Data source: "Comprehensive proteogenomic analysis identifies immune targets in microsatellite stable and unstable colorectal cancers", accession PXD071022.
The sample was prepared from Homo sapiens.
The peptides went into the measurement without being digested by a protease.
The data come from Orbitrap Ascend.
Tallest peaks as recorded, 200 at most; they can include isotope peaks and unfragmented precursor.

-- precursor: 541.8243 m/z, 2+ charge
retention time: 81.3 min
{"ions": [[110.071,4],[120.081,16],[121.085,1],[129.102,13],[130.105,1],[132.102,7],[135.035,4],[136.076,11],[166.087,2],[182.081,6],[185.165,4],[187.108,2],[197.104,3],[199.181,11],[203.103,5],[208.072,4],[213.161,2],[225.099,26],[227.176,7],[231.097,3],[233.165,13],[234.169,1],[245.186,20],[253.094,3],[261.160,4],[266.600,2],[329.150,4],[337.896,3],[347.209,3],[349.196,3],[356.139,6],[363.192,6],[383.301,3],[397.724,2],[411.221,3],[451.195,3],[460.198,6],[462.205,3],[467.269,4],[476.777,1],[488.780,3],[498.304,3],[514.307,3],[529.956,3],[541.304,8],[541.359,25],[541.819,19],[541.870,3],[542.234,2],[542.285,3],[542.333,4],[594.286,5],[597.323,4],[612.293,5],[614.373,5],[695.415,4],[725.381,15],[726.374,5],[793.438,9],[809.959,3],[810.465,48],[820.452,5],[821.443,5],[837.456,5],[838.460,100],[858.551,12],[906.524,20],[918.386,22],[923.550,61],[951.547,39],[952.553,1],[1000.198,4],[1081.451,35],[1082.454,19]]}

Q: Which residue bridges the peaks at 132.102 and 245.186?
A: The peaks are 113.084 apart, matching leucine or isoleucine (L/I) with residue mass 113.084.

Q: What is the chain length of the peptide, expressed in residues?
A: Residue count: 9.

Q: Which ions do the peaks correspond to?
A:
y1+ +I 132.102
y2+ +L 245.186
y7+ 858.551
y8++ +H 498.304
b2+ +SH 225.099
b3+ +M 356.139
b5+ +KQ 612.293
b6+ +L 725.381
b6++ 363.192
b7+ +L 838.460
b8+ +L 951.547
y2-H2O+ 227.176
b5-H2O+ 594.286
b7-H2O+ 820.452
b7-NH3+ 821.443
b7-NH3++ 411.221
b8-H2O++ 467.269
a2+ 197.104
a7+ 810.465
a8+ 923.550
Imm-H 110.071
b8+ iso1 952.553

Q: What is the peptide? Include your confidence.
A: SHMKQLLLI
Estimated probability: 0.99

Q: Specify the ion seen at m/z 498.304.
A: The peak at m/z 498.304 comes from y8++, that is, the last 8 residues (HMKQLLLI), charge 2+.

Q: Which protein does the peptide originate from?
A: Nuclear receptor-binding factor 2 (NRBF2, Q96F24), residues 63 to 71.